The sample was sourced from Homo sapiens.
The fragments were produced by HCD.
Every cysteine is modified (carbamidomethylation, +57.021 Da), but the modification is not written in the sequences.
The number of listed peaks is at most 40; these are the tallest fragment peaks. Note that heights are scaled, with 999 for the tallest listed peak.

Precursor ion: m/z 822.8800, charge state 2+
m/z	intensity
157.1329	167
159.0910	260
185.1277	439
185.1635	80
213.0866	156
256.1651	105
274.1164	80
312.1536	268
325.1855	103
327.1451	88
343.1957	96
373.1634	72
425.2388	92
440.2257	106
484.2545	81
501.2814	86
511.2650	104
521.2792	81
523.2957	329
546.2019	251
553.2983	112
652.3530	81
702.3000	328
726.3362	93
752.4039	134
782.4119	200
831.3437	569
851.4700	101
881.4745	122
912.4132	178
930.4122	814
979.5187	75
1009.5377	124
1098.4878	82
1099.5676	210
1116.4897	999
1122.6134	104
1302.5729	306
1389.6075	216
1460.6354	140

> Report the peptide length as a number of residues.
Peptide length = 14 residues.

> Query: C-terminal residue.
Glutamate (E)

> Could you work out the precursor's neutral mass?
1643.745 Da, found by subtracting 1.00728 from the m/z and multiplying the difference by 2.

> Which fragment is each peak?
157.1329 a(2) | 159.0910 Imm-W | 185.1277 b(2) | 256.1651 b(3) | 274.1164 int SW | 325.1855 b(4)-H2O | 343.1957 b(4) | 373.1634 int WW | 511.2650 b(5)-H2O | 546.2019 y(5) | 702.3000 y(6) | 831.3437 y(7) | 930.4122 y(8) | 1098.4878 y(9)-H2O | 1099.5676 b(9) | 1116.4897 y(9) | 1302.5729 y(10) | 1389.6075 y(11) | 1460.6354 y(12)

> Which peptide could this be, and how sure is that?
LAASWWVERPEDGE (high, 99%)

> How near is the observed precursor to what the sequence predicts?
From the calculated m/z, 822.8863, an error of -7.6 ppm follows.

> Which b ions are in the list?
b2, b3, b4 and b9.

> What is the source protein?
Immunoglobulin superfamily member 8 (IGSF8, Q969P0), residues 475 to 488.